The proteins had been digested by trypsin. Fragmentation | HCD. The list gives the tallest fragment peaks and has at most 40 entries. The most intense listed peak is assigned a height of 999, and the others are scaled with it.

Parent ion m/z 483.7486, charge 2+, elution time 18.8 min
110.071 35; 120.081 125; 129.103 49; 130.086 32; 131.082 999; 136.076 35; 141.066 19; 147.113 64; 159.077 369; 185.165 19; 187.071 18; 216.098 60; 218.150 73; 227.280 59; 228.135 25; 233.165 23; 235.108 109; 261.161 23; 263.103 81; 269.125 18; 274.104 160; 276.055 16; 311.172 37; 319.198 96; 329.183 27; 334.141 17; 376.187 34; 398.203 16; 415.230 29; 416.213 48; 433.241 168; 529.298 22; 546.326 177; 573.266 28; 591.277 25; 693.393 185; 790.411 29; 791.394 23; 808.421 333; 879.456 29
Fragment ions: 147.113 = y(1) +K | 218.150 = y(2) +A | 319.198 = y(3) +T | 433.241 = y(4) +N | 546.326 = y(5) +L | 693.393 = y(6) +F | 808.421 = y(7) +D | 879.456 = y(8) +A | 159.077 = b(2) +SA | 274.104 = b(3) +D | 129.103 = y(1)-H2O | 130.086 = y(1)-NH3 | 415.230 = y(4)-H2O | 416.213 = y(4)-NH3 | 529.298 = y(5)-NH3 | 790.411 = y(7)-H2O | 791.394 = y(7)-NH3 | 141.066 = b(2)-H2O | 131.082 = a(2) | 187.071 = int. AD | 216.098 = int. NT | 228.135 = int. LN | 233.165 = int. FL-CO | 235.108 = int. DF-CO | 261.161 = int. FL | 263.103 = int. DF | 311.172 = int. LNT-H2O | 329.183 = int. LNT | 334.141 = int. ADF | 376.187 = int. DFL | 120.081 = Imm-F
Assignment: SADFLNTAK (0.99)
Modified residues: none | Theoretical neutral mass: 965.4818 Da | Explained intensity: 93% | Bond coverage: 8 of 8 | Precursor neutral mass: 965.483 Da